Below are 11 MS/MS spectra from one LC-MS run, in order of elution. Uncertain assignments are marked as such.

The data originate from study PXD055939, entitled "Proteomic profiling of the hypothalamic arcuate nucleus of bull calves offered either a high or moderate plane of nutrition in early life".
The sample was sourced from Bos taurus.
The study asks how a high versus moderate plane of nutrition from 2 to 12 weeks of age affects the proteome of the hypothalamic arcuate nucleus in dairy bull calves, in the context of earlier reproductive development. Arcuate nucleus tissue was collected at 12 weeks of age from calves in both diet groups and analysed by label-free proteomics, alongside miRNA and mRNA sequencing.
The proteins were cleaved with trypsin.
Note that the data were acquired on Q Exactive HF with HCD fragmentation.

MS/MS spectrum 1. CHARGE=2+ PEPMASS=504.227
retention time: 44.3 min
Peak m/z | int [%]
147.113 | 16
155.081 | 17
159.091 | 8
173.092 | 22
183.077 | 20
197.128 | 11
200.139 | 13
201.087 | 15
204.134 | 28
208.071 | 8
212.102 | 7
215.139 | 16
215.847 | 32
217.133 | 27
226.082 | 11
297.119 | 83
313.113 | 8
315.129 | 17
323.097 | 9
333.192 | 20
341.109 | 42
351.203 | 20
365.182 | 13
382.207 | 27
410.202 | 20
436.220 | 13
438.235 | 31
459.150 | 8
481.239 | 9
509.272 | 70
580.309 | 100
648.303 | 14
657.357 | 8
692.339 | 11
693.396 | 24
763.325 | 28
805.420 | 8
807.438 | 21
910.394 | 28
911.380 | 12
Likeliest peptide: PFDGEEWK (fairly confident)
Share of listed intensity explained: 16% | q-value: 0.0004 | Protein match: Contactin-1 (CNTN1, Q28106) | Protein positions: 748-755
Peak assignments:
147.113 y1
159.091 immonium W
217.133 a2
333.192 y2
648.303 y5
763.325 y6
910.394 y7

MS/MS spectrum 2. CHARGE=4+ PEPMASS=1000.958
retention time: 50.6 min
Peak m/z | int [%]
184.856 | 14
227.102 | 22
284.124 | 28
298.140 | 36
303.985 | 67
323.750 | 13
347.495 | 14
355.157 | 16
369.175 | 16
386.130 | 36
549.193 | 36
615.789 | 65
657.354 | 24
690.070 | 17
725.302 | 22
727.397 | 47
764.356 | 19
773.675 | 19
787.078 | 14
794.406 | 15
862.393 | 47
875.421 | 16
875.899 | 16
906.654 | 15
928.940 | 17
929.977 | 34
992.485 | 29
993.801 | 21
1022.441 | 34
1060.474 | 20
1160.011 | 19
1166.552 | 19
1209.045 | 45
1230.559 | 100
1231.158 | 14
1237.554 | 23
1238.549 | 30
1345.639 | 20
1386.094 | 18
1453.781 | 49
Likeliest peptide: EPAPPN[+0.9840]GSAAEPPATEGSREENQVGPEAPAAEPQDLDM[+15.9949]K (tentative); else EPAPPN[+0.9840]GSAAEPPATEGSREENQVGPEAPAAEP[+15.9949]QDLDMK (doubtful)
Peak assignments for the first candidate:
227.102 b2
284.124 int(GPE)
298.140 b3
369.175 int(AAEP)
615.789 y11^2
764.356 y14^2
862.393 y7
993.801 y28^3
1022.441 b11
1060.474 y30^3
1209.045 b24^2
1230.559 y11
1237.554 b25^2

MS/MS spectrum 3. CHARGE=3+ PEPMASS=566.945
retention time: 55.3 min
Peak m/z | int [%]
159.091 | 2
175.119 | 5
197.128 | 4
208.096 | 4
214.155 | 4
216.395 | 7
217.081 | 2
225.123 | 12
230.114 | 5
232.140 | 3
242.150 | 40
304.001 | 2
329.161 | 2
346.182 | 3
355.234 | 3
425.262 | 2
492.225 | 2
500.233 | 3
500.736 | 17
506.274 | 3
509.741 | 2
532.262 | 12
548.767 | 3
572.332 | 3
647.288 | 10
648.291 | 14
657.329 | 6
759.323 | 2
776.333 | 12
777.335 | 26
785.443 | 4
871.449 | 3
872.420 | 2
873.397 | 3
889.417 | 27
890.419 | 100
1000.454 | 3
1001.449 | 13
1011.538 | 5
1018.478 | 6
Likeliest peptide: TQESQNPENVFHIR (fairly confident)
Share of listed intensity explained: 7% | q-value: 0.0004 | Protein match: Acyl-coenzyme A thioesterase 9, mitochondrial (ACOT9, Q3SWX2) | Protein positions: 23-36 | Peptide ends: one end was not made by the enzyme
Peak assignments:
175.119 y1
230.114 b2
425.262 y3
506.274 y8^2
572.332 y4
785.443 y6
1011.538 y8

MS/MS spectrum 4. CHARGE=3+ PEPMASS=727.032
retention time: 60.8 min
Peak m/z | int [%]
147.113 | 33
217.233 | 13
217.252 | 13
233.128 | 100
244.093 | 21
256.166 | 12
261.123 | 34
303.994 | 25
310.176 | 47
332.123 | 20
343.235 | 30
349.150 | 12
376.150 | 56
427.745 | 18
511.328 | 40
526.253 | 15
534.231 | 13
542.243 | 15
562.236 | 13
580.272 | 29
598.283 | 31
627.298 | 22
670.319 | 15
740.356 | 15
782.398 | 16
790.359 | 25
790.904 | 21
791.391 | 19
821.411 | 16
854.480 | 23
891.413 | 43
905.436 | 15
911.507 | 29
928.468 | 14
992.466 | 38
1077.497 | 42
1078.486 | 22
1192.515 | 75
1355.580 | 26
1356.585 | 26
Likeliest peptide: DQGPTVPETVDQGPM[+15.9949]VPAPVK selected as M+1 (leaning); else DQGPTVPETVDQGP[+15.9949]MVPAPVK selected as M+1 (doubtful)
Protein match: Microtubule associated protein 6 (MAP6, E1B919) | Protein positions: 764-784
Peak assignments for the first candidate:
147.113 y1
244.093 b2
256.166 y5^2
343.235 y3
427.745 y8^2
511.328 y5
542.243 int(PETVD)
580.272 b6-H2O
598.283 b6
782.398 y15-NH3^2
790.904 y15^2
854.480 y8
911.507 y9

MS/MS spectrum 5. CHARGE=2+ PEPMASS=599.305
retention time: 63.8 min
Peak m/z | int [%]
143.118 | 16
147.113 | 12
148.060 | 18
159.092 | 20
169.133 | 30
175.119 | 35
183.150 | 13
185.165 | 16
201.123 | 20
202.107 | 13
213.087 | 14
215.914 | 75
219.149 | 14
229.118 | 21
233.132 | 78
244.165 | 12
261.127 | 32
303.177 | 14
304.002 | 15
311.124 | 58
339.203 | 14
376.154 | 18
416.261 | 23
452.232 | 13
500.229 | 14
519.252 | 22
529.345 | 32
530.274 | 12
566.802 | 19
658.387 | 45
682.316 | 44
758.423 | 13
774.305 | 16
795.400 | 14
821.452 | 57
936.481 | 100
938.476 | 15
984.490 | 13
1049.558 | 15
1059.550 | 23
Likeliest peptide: M[+15.9949]LDYELLQR selected as M+1 (confident)
Share of listed intensity explained: 48% | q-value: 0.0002 | Protein match: CAP-Gly domain containing linker protein 2 (CLIP2, A0AAA9RZZ2) | Protein positions: 767-775
Peak assignments:
175.119 y1
201.123 int(LD-CO)
229.118 int(LD)
233.132 a2
261.127 b2
303.177 y2
376.154 b3
416.261 y3
529.345 y4
566.802 precursor-CH4SO^2
658.387 y5
821.452 y6
936.481 y7
1049.558 y8

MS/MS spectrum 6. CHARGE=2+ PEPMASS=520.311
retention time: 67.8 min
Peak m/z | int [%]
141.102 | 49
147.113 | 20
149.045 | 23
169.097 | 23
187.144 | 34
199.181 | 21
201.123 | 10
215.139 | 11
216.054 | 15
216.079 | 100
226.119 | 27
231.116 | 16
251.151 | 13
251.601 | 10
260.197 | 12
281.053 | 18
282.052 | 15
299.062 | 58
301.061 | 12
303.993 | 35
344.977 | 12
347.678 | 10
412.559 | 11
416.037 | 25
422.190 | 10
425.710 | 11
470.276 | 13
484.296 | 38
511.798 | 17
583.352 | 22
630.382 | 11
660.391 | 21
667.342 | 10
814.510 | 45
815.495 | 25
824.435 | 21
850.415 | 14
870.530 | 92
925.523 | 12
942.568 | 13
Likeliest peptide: PQALEQLLK (confident)
Share of listed intensity explained: 16% | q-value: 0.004 | Protein match: E3 ubiquitin-protein ligase RNF31 (RNF31, E1BMK3) | Protein positions: 171-179
Peak assignments:
147.113 y1
226.119 b2
260.197 y2
511.798 precursor-NH3^2
630.382 y5
667.342 b6
814.510 y7
942.568 y8

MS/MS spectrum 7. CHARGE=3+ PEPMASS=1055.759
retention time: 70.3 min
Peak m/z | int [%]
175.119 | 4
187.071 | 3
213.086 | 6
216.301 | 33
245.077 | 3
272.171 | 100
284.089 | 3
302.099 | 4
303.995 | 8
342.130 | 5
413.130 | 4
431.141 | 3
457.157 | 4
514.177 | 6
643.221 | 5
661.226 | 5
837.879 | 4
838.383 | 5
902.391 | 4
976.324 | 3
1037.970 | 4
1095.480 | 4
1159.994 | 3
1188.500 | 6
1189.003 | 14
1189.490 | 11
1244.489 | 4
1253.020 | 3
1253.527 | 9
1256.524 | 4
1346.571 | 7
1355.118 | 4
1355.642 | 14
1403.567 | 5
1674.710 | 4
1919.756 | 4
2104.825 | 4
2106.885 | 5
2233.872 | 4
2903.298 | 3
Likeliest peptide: ETEN[+0.9840]GEEGEDEAAEFGEEDLFHQQGDPR (fairly confident)
Share of listed intensity explained: 67% | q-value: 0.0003 | Protein match: Lamin-B2 (LMNB2, F1MJI7) | Protein positions: 592-619
Peak assignments:
175.119 y1
187.071 int(GE)
213.086 b2-H2O
245.077 int(EN[+0.9840])
272.171 y2
284.089 int(EN[+0.9840]G-H2O)
302.099 int(EN[+0.9840]G)
342.130 b3-H2O
431.141 int(EN[+0.9840]GE)
457.157 b4-H2O
514.177 b5-H2O
643.221 b6-H2O
661.226 b6
837.879 y14^2
838.383 y14^2+i
902.391 y15^2
976.324 b9
1037.970 y18^2
1095.480 y19^2
1159.994 y20^2
1188.500 y21^2
1189.003 y21^2+i
1244.489 y22-NH3^2
1253.020 y22^2
1253.527 y22^2+i
1403.567 y25^2

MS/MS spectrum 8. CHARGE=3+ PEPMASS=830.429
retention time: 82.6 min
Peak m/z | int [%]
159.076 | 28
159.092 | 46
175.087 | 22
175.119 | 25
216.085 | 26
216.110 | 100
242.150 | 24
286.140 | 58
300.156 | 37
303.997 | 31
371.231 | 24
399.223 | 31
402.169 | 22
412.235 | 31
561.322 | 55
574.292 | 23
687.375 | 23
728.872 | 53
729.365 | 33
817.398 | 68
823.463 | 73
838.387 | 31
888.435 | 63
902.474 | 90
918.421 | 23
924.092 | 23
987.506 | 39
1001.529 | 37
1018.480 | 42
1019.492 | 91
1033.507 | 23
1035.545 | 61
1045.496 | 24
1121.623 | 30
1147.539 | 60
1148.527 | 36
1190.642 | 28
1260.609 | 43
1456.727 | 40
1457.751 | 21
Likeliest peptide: ATYAQALQSVPETQVSQLDNGLR (fairly confident)
Share of listed intensity explained: 20% | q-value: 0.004 | Protein match: Cytochrome b-c1 complex subunit 1, mitochondrial (UQCRC1, P31800) | Protein positions: 36-58 | Peptide ends: one end was not made by the enzyme
Peak assignments:
175.119 y1
399.223 y7-H2O^2
574.292 y5
687.375 y6
728.872 y13^2
902.474 y8
1001.529 y9
1456.727 y13

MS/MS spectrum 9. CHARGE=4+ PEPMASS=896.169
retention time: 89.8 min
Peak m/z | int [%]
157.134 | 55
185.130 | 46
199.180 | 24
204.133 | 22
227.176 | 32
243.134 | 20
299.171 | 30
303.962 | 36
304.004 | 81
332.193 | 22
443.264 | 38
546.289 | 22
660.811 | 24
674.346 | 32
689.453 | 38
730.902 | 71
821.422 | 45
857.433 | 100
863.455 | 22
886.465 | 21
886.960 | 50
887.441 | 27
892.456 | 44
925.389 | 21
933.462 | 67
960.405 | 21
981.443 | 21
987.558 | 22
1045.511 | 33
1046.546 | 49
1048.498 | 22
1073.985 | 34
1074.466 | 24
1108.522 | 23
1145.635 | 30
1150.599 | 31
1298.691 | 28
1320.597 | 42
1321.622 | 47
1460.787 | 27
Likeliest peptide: IANFTSDVEYTEDHC[+57.0215]HLILPDSEAFQDVQGK selected as M+3 (fairly confident)
Share of listed intensity explained: 30% | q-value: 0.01 | Protein match: Plexin-C1 (PLXNC1, A0A3Q1LTZ7) | Protein positions: 1313-1343
Peak assignments:
157.134 a2
185.130 b2
204.133 y2
299.171 b3
332.193 y3
546.289 y5
660.811 y12^2
674.346 y6
821.422 y7
892.456 y8
960.405 b16^2
1108.522 y10
1320.597 y12

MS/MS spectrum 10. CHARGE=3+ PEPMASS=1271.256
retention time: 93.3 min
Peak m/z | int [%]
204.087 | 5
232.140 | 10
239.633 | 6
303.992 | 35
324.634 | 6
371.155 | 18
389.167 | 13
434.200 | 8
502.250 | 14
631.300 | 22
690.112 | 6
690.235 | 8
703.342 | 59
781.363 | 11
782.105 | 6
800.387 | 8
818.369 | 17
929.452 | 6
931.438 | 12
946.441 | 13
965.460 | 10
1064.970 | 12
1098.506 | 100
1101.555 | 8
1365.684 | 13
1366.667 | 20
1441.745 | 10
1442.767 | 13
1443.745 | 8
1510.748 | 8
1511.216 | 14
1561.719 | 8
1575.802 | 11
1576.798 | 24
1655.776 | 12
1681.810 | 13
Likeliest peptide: DTTAIC[+57.0215]QPSAGVHIVMPGYYSPESM[+15.9949]GLLDPATSDGR selected as M+2 (leaning); else DTTAIC[+57.0215]QPSAGVHIVMPGYYSP[+15.9949]ESMGLLDPATSDGR selected as M+2 (doubtful)
Protein match: Glycerol-3-phosphate dehydrogenase, mitochondrial (GPD2, A6QLU1) | Protein positions: 304-339
Peak assignments for the first candidate:
232.140 y2
371.155 b4-H2O
389.167 b4
434.200 y4
502.250 b5
703.342 y7
781.363 y15^2
818.369 y8
931.438 y9
1064.970 y20^2
1101.555 y11
1561.719 y15
1681.810 b16

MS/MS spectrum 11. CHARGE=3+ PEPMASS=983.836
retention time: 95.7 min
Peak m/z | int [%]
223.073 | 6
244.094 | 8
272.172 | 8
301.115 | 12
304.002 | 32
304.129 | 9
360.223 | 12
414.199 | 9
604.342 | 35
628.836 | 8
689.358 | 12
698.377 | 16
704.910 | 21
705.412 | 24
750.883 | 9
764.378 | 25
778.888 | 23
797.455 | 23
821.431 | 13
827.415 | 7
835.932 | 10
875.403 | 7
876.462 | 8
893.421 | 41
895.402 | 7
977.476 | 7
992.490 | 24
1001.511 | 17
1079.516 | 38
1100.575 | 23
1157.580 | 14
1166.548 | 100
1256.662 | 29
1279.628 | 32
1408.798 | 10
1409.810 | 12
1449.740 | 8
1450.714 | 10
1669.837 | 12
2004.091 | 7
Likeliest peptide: VAERLEVGM[+15.9949]VGVNEGLISSVEC[+57.0215]PFGGVK selected as M+1 (confident)
Share of listed intensity explained: 72% | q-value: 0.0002 | Protein match: Succinate-semialdehyde dehydrogenase (ALDH5A1, A0AAA9TXM1) | Protein positions: 472-499
Peak assignments:
244.094 int(NE)
301.115 int(NEG)
304.129 int(VGM[+15.9949])
360.223 y4
414.199 int(NEGL)
604.342 y6
628.836 b12^2
698.377 b6
764.378 y7
778.888 b15^2
797.455 b7
875.403 y8-H2O
893.421 y8
992.490 y9
1001.511 b9
1079.516 y10
1100.575 b10
1157.580 b11
1166.548 y11
1256.662 b12
1279.628 y12
1449.740 y14
1669.837 b16